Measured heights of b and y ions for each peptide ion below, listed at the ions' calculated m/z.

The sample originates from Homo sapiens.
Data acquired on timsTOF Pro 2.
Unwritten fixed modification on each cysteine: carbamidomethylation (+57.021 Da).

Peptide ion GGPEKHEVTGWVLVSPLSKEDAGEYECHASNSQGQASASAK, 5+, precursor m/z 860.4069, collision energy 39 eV
376.219: I = 566 "y_4" | 417.709: I = 566 "b_8 2+" | 463.251: I = 103 "y_5" | 468.233: I = 494 "b_9 2+" | 469.241: I = 577 "b_5"
524.755: I = 216 "y_11 2+" | 534.288: I = 206 "y_6" | 589.783: I = 319 "b_11 2+" | 639.317: I = 381 "b_12 2+" | 662.347: I = 381 "y_7"
695.859: I = 618 "b_13 2+" | 719.368: I = 422 "y_8" | 735.342: I = 247 "b_7" | 745.394: I = 999 "b_14 2+" | 788.910: I = 299 "b_15 2+"
816.855: I = 536 "y_16 2+" | 834.410: I = 319 "b_8" | 847.427: I = 566 "y_9" | 935.458: I = 268 "b_9" | 991.419: I = 598 "y_19 2+"
1048.502: I = 443 "y_11" | 1084.451: I = 247 "y_21 2+" | 1135.534: I = 227 "y_12" | 1148.972: I = 360 "y_22 2+" | 1178.559: I = 103 "b_11"
1206.571: I = 237 "y_13" | 1213.020: I = 536 "y_23 2+" | 1361.604: I = 433 "y_26 2+"

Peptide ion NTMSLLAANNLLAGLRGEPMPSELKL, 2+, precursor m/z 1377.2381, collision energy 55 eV
260.197: I = 431 "y_2" | 373.281: I = 379 "y_3" | 686.408: I = 999 "y_6" | 1143.583: I = 637 "b_11" | 1256.667: I = 792 "y_11"
1369.751: I = 964 "y_12" | 1497.809: I = 947 "y_14" | 1610.893: I = 500 "y_15"

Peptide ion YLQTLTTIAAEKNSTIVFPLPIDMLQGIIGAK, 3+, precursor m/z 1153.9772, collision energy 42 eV
400.255: I = 116 "y_8 2+" | 405.213: I = 360 "b_3" | 619.345: I = 929 "b_5" | 628.358: I = 465 "y_12 2+" | 684.900: I = 999 "y_13 2+"
733.426: I = 999 "y_14 2+" | 806.960: I = 256 "y_15 2+" | 924.509: I = 883 "b_17 2+" | 930.544: I = 267 "y_9" | 1255.708: I = 151 "y_12"
1368.792: I = 232 "y_13" | 1465.845: I = 314 "y_14"

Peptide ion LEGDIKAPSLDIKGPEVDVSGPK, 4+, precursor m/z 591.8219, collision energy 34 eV
244.166: I = 412 "y_2" | 301.187: I = 999 "y_3" | 388.219: I = 697 "y_4" | 415.182: I = 110 "b_4" | 487.287: I = 220 "y_5"
528.266: I = 202 "b_5" | 602.314: I = 367 "y_6" | 613.343: I = 412 "y_12 2+" | 701.383: I = 119 "y_7" | 819.441: I = 614 "y_16 2+"
927.478: I = 403 "y_9" | 984.500: I = 678 "y_10" | 1112.595: I = 513 "y_11"

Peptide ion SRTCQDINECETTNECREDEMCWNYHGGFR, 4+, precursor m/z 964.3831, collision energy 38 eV
379.209: I = 435 "y_3" | 436.230: I = 317 "y_4" | 552.741: I = 999 "b_9 2+" | 573.289: I = 364 "y_5" | 664.277: I = 435 "y_10 2+"
728.798: I = 670 "y_11 2+" | 736.353: I = 129 "y_6" | 850.395: I = 846 "y_7" | 861.388: I = 317 "b_7" | 1196.505: I = 129 "y_9"
1199.968: I = 470 "b_19 2+" | 1330.010: I = 317 "b_21 2+" | 1393.547: I = 118 "b_11"

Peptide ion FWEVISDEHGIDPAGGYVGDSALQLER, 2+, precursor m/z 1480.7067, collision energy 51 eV
675.350: I = 521 "b_5" | 816.457: I = 652 "y_7" | 877.409: I = 434 "b_7" | 988.506: I = 999 "y_9" | 1143.510: I = 543 "b_9"
1428.643: I = 890 "b_12" | 1532.770: I = 217 "y_15"

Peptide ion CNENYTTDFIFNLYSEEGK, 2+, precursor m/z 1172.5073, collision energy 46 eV
462.219: I = 999 "y_4" | 549.251: I = 157 "y_5" | 681.230: I = 685 "b_5" | 712.315: I = 285 "y_6" | 1086.510: I = 285 "y_9"
1199.594: I = 657 "y_10" | 1258.505: I = 342 "b_10"

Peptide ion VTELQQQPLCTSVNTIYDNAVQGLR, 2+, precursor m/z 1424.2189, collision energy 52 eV
345.224: I = 793 "y_3" | 443.250: I = 294 "b_4" | 473.283: I = 441 "y_4" | 571.309: I = 353 "b_5" | 572.352: I = 749 "y_5"
643.389: I = 323 "y_6" | 699.367: I = 852 "b_6" | 757.432: I = 294 "y_7" | 827.426: I = 911 "b_7" | 872.458: I = 162 "y_8"
1035.522: I = 206 "y_9" | 1037.563: I = 999 "b_9" | 1148.606: I = 632 "y_10" | 1249.654: I = 162 "y_11" | 1298.641: I = 147 "b_11"
1363.696: I = 970 "y_12"

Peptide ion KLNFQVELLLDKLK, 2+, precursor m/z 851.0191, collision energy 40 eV
242.186: I = 899 "b_2" | 260.197: I = 416 "y_2" | 356.229: I = 416 "b_3" | 388.292: I = 400 "y_3" | 503.298: I = 366 "b_4"
503.319: I = 666 "y_4" | 616.403: I = 599 "y_5" | 631.356: I = 183 "b_5" | 730.425: I = 183 "b_6" | 842.571: I = 450 "y_7"
859.467: I = 999 "b_7" | 971.614: I = 516 "y_8" | 972.551: I = 166 "b_8" | 1070.682: I = 450 "y_9" | 1085.635: I = 350 "b_9"
1198.719: I = 682 "b_10" | 1198.741: I = 216 "y_10" | 1313.746: I = 932 "b_11" | 1345.809: I = 200 "y_11" | 1459.852: I = 483 "y_12"
1572.936: I = 333 "y_13"

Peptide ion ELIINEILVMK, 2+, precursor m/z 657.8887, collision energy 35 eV
243.134: I = 579 "b_2" | 278.153: I = 191 "y_2" | 356.218: I = 252 "b_3" | 377.222: I = 168 "y_3" | 490.306: I = 252 "y_4"
583.345: I = 229 "b_5" | 603.390: I = 404 "y_5" | 712.388: I = 374 "b_6" | 732.432: I = 290 "y_6" | 846.475: I = 999 "y_7"
959.559: I = 305 "y_8" | 1072.643: I = 244 "y_9"

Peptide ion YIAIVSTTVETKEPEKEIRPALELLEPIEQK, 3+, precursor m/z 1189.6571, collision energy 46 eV
348.192: I = 876 "b_3" | 614.351: I = 154 "y_5" | 831.435: I = 799 "b_15 2+" | 948.540: I = 999 "b_9" | 1435.768: I = 169 "b_13"

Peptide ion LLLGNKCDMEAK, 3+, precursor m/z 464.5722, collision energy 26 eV
340.259: I = 650 "b_3" | 441.196: I = 999 "y_7 2+" | 478.233: I = 159 "y_4" | 526.729: I = 159 "y_9 2+" | 583.271: I = 444 "y_10 2+"
593.260: I = 983 "y_5" | 639.813: I = 666 "y_11 2+" | 753.291: I = 904 "y_6" | 881.386: I = 428 "y_7" | 995.428: I = 333 "y_8"
1052.450: I = 777 "y_9"